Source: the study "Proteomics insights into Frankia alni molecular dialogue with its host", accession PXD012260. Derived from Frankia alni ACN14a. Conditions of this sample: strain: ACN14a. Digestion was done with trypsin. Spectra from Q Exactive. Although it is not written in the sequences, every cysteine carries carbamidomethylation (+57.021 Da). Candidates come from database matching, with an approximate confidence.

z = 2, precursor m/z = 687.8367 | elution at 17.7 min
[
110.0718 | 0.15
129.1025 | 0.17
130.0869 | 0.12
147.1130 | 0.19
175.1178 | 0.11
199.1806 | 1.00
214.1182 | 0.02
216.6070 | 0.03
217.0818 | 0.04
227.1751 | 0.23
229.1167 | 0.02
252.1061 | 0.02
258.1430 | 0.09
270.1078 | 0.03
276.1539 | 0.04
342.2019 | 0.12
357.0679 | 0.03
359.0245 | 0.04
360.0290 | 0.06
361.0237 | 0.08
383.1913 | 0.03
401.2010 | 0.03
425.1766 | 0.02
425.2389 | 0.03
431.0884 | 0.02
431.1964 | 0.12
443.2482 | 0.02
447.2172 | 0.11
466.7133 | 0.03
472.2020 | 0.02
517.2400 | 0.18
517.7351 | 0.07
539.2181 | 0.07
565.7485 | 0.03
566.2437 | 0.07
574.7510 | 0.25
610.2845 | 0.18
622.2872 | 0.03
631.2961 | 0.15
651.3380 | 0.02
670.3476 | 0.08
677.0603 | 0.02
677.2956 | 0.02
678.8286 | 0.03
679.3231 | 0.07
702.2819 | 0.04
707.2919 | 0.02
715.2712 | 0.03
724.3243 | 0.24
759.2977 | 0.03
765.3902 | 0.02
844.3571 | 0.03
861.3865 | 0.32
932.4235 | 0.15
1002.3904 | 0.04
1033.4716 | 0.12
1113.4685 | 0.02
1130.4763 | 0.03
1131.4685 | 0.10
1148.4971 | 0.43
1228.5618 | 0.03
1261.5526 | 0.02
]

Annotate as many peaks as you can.
mz,ion
147.1130,y1 +K
276.1539,y2 +E
447.2172,y4 +GN
610.2845,y5 +Y
724.3243,y6 +N
861.3865,y7 +H
431.1964,y7++
932.4235,y8 +A
466.7133,y8++
1033.4716,y9 +T
517.2400,y9++
1148.4971,y10 +D
574.7510,y10++
631.2961,y11++ +I
227.1751,b2 +LI
342.2019,b3 +D
443.2482,b4 +T
651.3380,b6 +AH
765.3902,b7 +N
1228.5618,b11
129.1025,y1-H2O
130.0869,y1-NH3
258.1430,y2-H2O
707.2919,y6-NH3
844.3571,y7-NH3
1130.4763,y10-H2O
1131.4685,y10-NH3
565.7485,y10-H2O++
566.2437,y10-NH3++
622.2872,y11-H2O++
425.2389,b4-H2O
199.1806,a2
678.8286,precursor-H2O++
679.3231,precursor-NH3++
217.0818,int DT
229.1167,int ID
401.2010,int IDTA
425.1766,int DTAH
110.0718,Imm-H

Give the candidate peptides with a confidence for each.
LIDTAHNYGNEK 99%

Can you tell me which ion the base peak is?
The ion a2 gives the peak at m/z 199.1806; it corresponds to the first 2 residues (LI), charge 1+, minus CO.